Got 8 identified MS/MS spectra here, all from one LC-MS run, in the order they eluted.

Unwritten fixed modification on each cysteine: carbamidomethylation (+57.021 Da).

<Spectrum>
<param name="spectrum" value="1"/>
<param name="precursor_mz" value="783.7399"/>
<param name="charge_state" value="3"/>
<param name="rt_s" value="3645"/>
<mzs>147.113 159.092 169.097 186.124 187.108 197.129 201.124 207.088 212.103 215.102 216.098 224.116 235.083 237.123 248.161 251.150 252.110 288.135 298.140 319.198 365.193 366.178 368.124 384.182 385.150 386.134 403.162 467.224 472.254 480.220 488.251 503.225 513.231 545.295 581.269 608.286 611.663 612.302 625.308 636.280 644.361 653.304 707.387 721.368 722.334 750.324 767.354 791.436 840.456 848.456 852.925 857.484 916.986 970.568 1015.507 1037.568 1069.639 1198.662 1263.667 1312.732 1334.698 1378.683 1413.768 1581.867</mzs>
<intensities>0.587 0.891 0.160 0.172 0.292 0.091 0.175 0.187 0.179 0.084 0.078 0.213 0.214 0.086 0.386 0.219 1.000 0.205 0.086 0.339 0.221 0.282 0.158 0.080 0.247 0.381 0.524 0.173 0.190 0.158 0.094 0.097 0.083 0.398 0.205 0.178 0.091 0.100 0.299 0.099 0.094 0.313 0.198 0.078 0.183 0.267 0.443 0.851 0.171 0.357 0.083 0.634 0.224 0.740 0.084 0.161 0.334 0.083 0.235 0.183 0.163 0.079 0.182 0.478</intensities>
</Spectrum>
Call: WTDIHNPATNEVIGRVPEATK via the M+1 peak
Confidence: 0.99
Other possibilities: none in contention
Source protein: Methylmalonate-semialdehyde/malonate-semialdehyde dehydrogenase [acylating], mitochondrial (ALDH6A1, A0A3Q2KSA1)
Protein positions: 56-76
Taxon: Equus caballus
Stretches of unproven order: W1-T2, P7-A8, N10-E11, G14-R15, P17-E18
Fragment ions: y1 = 147.113, y2 = 248.161, y3 = 319.198, y5 = 545.295, y6 = 644.361, y8 = 857.484, y9 = 970.568, y10 = 1069.639, y12 = 1312.732, y13 = 1413.768, y13^2+ = 707.387, y15 = 1581.867, y15^2+ = 791.436, y16^2+ = 848.456, y17^2+ = 916.986, b2 = 288.135, b3 = 403.162, b5 = 653.304, b6 = 767.354, b6^2+ = 384.182, b15^2+ = 852.925, b18^2+ = 1015.507, y8-17 = 840.456, b3-18 = 385.150, b6-17 = 750.324, a5 = 625.308, int(PA) = 169.097, int(VP) = 197.129, int(NP) = 212.103, int(TN) = 216.098, int(HN-28) = 224.116, int(IH) = 251.150, int(HN) = 252.110, int(PEA) = 298.140, int(IHN) = 365.193, int(DIH) = 366.178, int(TDIH) = 467.224, int(DIHN) = 480.220, int(PATNE) = 513.231, int(PATNEV) = 612.302, immonium W = 159.092

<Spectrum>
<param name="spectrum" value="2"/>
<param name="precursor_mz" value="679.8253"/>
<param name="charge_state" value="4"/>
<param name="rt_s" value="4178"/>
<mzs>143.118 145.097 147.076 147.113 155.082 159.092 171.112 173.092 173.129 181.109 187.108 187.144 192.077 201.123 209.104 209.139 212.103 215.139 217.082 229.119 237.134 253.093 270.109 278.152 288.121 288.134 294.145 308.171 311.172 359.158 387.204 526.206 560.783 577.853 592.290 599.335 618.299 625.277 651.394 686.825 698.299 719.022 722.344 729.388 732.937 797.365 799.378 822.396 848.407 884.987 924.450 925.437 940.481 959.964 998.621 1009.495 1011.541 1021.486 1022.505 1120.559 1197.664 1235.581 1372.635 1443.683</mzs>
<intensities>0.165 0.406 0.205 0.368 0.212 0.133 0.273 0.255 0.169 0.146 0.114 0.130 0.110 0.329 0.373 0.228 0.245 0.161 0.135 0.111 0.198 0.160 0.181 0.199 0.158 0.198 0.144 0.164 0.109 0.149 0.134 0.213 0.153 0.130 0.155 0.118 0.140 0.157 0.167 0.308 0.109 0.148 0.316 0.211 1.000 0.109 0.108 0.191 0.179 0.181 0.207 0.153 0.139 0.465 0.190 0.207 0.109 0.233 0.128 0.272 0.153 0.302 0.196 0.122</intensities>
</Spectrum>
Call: ATDAMAHVAGFTVAHDVSARDWQMK via the M+1 peak
Confidence: 0.99
Other possibilities: none in contention
Source protein: Fumarylacetoacetate hydrolase domain containing 2A (FAHD2A, A0A5F5PJB5)
Protein positions: 174-198
Taxon: Equus caballus
Stretches of unproven order: A1-T2, M5-A6, T12-V13, S18-D21, W22-Q23
Fragment ions: y1 = 147.113, y2 = 278.152, y4 = 592.290, y8 = 1021.486, y9 = 1120.559, y9^2+ = 560.783, y10 = 1235.581, y10^2+ = 618.299, y11 = 1372.635, y11^2+ = 686.825, y12 = 1443.683, y12^2+ = 722.344, y14^2+ = 822.396, y16^2+ = 924.450, y17^2+ = 959.964, y18^2+ = 1009.495, y19^3+ = 719.022, y23^3+ = 848.407, b2 = 173.092, b3 = 288.121, b4 = 359.158, b7 = 698.299, b8 = 797.365, b10 = 925.437, y4-17^2+ = 288.134, b2-18 = 155.082, b3-18 = 270.109, a2 = 145.097, int(VA-28) = 143.118, int(VA) = 171.112, int(TV-28) = 173.129, int(AH-28) = 181.109, int(VS) = 187.108, int(TV) = 201.123, int(AH) = 209.104, int(HV-28) = 209.139, int(TD) = 217.082, int(HV) = 237.134, int(HD) = 253.093, int(AHV) = 308.171, immonium W = 159.092

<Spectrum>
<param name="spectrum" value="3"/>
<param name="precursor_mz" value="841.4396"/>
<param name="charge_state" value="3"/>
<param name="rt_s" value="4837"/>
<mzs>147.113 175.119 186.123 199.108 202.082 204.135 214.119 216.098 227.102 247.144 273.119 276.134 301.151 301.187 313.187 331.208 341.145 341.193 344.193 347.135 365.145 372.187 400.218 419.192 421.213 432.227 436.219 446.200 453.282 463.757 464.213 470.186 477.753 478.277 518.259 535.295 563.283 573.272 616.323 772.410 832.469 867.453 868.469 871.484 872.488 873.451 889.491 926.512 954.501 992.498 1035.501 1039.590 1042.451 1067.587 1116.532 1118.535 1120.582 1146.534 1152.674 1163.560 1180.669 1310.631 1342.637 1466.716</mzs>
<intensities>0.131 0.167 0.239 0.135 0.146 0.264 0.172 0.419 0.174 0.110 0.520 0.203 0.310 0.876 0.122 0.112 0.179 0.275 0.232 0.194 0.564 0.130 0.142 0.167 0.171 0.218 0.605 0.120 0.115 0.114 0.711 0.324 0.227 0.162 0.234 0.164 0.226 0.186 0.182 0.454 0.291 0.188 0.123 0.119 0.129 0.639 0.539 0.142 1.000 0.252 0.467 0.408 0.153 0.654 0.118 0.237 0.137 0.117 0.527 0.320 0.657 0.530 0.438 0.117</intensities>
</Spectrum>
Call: SGPRSGLGELILPENEPGSSIMPGK
Confidence: 0.90
Other possibilities: none in contention
Cleavage: one end was not made by the enzyme
Stretches of unproven order: S1-E9, P13-E14, N15-E16, P17-I21
Fragment ions: y1 = 147.113, y2 = 204.135, y3 = 301.187, y4 = 432.227, y9 = 873.451, y11 = 1116.532, y13 = 1342.637, b9^2+ = 421.213, b10 = 954.501, b10^2+ = 477.753, b11 = 1067.587, b12 = 1180.669, y2-18 = 186.123, a3 = 214.119, a10 = 926.512, a11 = 1039.590, a12 = 1152.674, int(PEN) = 341.145, int(PRS) = 341.193, int(PENE) = 470.186, int(PGSSIM) = 573.272

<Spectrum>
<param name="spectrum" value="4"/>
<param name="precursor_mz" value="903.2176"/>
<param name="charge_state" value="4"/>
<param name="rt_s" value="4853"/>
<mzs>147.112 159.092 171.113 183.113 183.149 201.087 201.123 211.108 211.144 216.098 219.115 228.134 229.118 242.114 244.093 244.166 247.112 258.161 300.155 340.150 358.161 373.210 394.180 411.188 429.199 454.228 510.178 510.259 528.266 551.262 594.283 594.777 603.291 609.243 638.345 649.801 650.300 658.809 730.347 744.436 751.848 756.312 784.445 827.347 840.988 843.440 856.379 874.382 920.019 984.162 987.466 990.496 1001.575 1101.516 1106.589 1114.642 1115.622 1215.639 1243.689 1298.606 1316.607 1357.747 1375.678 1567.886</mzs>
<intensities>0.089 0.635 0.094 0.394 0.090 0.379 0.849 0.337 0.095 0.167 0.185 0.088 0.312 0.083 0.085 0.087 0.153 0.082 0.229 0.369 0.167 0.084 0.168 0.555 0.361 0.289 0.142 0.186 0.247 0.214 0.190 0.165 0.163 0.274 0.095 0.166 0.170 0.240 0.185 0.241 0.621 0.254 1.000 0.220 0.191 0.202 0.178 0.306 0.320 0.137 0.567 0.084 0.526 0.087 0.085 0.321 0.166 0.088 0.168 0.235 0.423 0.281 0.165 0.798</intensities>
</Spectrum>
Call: EVEAVIPDHCVFASNTSALPINEISAVSKRPEK via the M+2 peak
Confidence: 0.99
Other possibilities: none in contention
Stretches of unproven order: E1-V2, I6-H9, C10-F12, A13-T16, S17-A18, P20-I21, S25-V27, S28-R30, P31-E32
Fragment ions: y1 = 147.112, y3 = 373.210, y6 = 744.436, y9 = 1001.575, y10 = 1114.642, y11 = 1243.689, y12 = 1357.747, y14 = 1567.886, y14^2+ = 784.445, y15^2+ = 840.988, y17^2+ = 920.019, y21^2+ = 1106.589, b2 = 229.118, b3 = 358.161, b4 = 429.199, b5 = 528.266, b9 = 990.496, b2-18 = 211.108, b3-18 = 340.150, b4-18 = 411.188, b5-18 = 510.259, a2 = 201.123, int(AV) = 171.113, int(IP-28) = 183.149, int(EA) = 201.087, int(IP) = 211.144, int(NT) = 216.098, int(IN) = 228.134, int(NE) = 244.093, int(VEA) = 300.155, int(PINE) = 454.228, int(PDHC) = 510.178, int(PDHCV) = 609.243, int(PDHCVF) = 756.312

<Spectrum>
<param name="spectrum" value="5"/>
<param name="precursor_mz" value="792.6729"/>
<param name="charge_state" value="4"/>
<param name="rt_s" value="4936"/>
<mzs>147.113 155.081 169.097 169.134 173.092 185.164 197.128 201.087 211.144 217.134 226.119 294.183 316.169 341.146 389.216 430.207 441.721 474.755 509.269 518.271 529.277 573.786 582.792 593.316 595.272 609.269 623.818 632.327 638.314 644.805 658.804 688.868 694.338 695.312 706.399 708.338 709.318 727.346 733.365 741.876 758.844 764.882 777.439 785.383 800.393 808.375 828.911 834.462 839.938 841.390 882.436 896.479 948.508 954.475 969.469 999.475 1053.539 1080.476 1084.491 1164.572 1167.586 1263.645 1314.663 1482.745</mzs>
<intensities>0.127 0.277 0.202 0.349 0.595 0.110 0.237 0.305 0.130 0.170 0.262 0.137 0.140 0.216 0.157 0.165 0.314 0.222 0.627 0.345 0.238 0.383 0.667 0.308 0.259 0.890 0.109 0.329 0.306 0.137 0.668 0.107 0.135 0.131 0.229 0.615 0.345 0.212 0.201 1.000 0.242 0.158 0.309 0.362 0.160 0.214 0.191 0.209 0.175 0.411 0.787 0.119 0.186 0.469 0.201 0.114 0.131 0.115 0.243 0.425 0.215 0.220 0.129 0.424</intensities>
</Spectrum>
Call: RHIADLAGNSEVILPVPAFNVINGGSHAGNK
Confidence: 0.99
Other possibilities: none in contention
Cleavage: one end was not made by the enzyme
Stretches of unproven order: R1-D5, P15-V16, P17-A18, G24-H27, A28-N30
Fragment ions: y1 = 147.113, y4 = 389.216, y8 = 727.346, y9 = 841.390, y10 = 954.475, y11 = 1053.539, y12 = 1167.586, y13 = 1314.663, y15 = 1482.745, y15^2+ = 741.876, y17^2+ = 839.938, y18^2+ = 896.479, b5 = 593.316, b6 = 706.399, b7 = 777.439, b8 = 834.462, b9 = 948.508, b9^2+ = 474.755, b10^2+ = 518.271, b11 = 1164.572, b11^2+ = 582.792, b12 = 1263.645, b12^2+ = 632.327, b13^2+ = 688.868, y15-17^2+ = 733.365, b10-18^2+ = 509.269, b11-18^2+ = 573.786, b12-17^2+ = 623.818, int(PA) = 169.097, int(PV-28) = 169.134, int(PV) = 197.128, int(LP) = 211.144, int(PVP) = 294.183, int(PAFN) = 430.207, int(PAFNV) = 529.277

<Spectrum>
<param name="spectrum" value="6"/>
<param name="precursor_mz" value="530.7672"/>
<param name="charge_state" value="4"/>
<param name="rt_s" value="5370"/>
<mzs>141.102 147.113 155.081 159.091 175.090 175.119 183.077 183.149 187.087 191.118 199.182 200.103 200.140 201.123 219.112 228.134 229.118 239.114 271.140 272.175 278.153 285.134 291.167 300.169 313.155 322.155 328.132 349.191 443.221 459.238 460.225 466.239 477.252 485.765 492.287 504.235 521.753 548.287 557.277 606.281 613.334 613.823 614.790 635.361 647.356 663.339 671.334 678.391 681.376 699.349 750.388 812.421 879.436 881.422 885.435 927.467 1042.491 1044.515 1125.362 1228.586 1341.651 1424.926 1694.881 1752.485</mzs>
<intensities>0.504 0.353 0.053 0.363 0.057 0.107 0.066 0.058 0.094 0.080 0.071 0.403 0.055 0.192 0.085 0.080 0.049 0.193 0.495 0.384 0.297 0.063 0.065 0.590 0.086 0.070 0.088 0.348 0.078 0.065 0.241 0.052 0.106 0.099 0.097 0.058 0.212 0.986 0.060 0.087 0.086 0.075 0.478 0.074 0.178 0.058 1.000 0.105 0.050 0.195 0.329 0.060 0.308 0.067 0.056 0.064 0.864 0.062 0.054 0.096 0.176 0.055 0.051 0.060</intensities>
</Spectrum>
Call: IWYEHRLIDDMVAQAMK via the M+1 peak
Confidence: 0.99
Other possibilities: none in contention
Source protein: isocitrate dehydrogenase (NADP(+)) (IDH1, A0A9L0TM63)
Protein positions: 471-487
Taxon: Equus caballus
Stretches of unproven order: I1-W2, Y3-R6, L7-D9
Fragment ions: y1 = 147.113, y2 = 278.153, y3 = 349.191, y4 = 477.252, y5 = 548.287, y6 = 647.356, b2 = 300.169, b6 = 885.435, b6^2+ = 443.221, b9^2+ = 613.823, b10 = 1341.651, b10^2+ = 671.334, y4-18 = 459.238, y4-17 = 460.225, a2 = 272.175, int(AQ) = 200.103, int(ID-28) = 201.123, int(ID) = 229.118, int(AQA) = 271.140, immonium W = 159.091

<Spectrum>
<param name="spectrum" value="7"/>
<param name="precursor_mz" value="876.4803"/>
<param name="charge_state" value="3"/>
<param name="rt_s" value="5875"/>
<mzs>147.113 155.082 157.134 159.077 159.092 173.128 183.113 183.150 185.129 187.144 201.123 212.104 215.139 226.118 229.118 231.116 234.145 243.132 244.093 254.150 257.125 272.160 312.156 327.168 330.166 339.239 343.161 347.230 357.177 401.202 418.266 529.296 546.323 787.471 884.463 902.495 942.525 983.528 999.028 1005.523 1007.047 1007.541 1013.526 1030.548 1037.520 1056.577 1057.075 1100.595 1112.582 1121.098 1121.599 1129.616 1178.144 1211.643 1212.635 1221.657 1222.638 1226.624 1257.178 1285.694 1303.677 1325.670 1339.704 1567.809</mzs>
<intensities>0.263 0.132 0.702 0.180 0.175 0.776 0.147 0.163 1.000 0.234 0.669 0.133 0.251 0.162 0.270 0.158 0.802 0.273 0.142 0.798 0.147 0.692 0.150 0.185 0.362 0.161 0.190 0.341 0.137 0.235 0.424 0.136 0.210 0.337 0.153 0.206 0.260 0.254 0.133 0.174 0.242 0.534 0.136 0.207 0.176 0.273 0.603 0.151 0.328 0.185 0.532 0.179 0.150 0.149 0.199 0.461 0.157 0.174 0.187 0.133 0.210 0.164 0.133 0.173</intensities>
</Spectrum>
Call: IASLEVENQSLRGVVQDLQQAISK via the M+2 peak
Confidence: 0.98
Other possibilities: none in contention
Source protein: Elongation factor 1-delta (EEF1D, A0A9L0TU59)
Protein positions: 536-559
Taxon: Equus caballus
Stretches of unproven order: I1-A2, N8-V14, L18-Q19
Fragment ions: y1 = 147.113, y2 = 234.145, y3 = 347.230, y4 = 418.266, y5 = 546.323, y7 = 787.471, y8 = 902.495, y9 = 1030.548, y10 = 1129.616, y17^2+ = 942.525, y18^2+ = 1007.047, y19^2+ = 1056.577, y20^2+ = 1121.098, b2 = 185.129, b3 = 272.160, y4-17^2+ = 201.123, y5-17 = 529.296, y9-17 = 1013.526, y10-17 = 1112.582, y22-17^2+ = 1212.635, b3-18 = 254.150, a2 = 157.134, int(AS) = 159.077, int(LE-28) = 215.139, int(EV) = 229.118, int(LE) = 243.132, int(EN) = 244.093, int(QQ) = 257.125, int(SLE-18) = 312.156, int(SLE) = 330.166, int(VEN) = 343.161, int(QDL) = 357.177, int(ASLE) = 401.202, y18^2+ isotope = 1007.541, y19^2+ isotope = 1057.075, y20^2+ isotope = 1121.599

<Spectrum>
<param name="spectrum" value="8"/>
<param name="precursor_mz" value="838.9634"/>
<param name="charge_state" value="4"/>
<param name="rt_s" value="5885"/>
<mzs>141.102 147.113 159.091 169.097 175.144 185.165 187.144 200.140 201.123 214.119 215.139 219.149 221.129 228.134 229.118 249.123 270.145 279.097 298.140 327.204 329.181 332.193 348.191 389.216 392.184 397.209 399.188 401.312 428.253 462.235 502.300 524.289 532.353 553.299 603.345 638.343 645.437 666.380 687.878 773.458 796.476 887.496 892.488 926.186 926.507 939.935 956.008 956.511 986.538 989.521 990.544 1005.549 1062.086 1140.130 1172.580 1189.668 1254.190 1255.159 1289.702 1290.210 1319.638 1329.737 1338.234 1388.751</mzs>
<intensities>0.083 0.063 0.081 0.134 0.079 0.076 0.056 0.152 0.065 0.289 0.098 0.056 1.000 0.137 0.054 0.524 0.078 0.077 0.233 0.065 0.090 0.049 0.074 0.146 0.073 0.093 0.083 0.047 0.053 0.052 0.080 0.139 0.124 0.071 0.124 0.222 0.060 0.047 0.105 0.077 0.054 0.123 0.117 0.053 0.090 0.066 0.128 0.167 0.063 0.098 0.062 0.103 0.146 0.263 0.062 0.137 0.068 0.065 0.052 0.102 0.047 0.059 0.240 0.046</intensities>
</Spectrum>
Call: TFVNITPAEVGVLVGKDRSSFFVNGLTLGGQK via the M+2 peak
Confidence: 0.99
Other possibilities: none in contention
Source protein: Profilin (PFN1, F6UJ33)
Protein positions: 119-150
Taxon: Equus caballus
Stretches of unproven order: T1-F2, P7-A8, G11-V12, G15-V23, G25-L26, G30-Q31
Fragment ions: y1 = 147.113, y3 = 332.193, y4 = 389.216, y5 = 502.300, y6 = 603.345, y8 = 773.458, y9 = 887.496, y18^2+ = 956.008, y19^2+ = 1005.549, y20^2+ = 1062.086, y22^2+ = 1140.130, y23^2+ = 1189.668, y24^2+ = 1254.190, y26^2+ = 1338.234, y26^3+ = 892.488, y27^2+ = 1388.751, y27^3+ = 926.186, b2 = 249.123, b3 = 348.191, b4 = 462.235, b24^2+ = 1289.702, y26-17^2+ = 1329.737, a2 = 221.129, int(PA-28) = 141.102, int(PA) = 169.097, int(IT-28) = 187.144, int(NI-28) = 200.140, int(EV-28) = 201.123, int(VN) = 214.119, int(IT) = 215.139, int(NI) = 228.134, int(EV) = 229.118, int(TPA) = 270.145, int(PAE) = 298.140, int(VNI) = 327.204, int(NIT) = 329.181, int(PAEV) = 397.209, int(TPAE) = 399.188, int(VNIT) = 428.253, int(PAEVGV) = 553.299, y18^2+ isotope = 956.511, b24^2+ isotope = 1290.210

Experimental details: Source organism: Equus caballus. The study examines systemic proteome changes in early equine pregnancy by comparing blood plasma from pregnant and non-pregnant Thoroughbred mares at day 14 after ovulation. Plasma results were aligned with proteomes of uterine fluid (histotroph) and conceptus yolk sac fluid from 14-day pregnant mares. Protein cleavage by trypsin. Fragmentation method: HCD.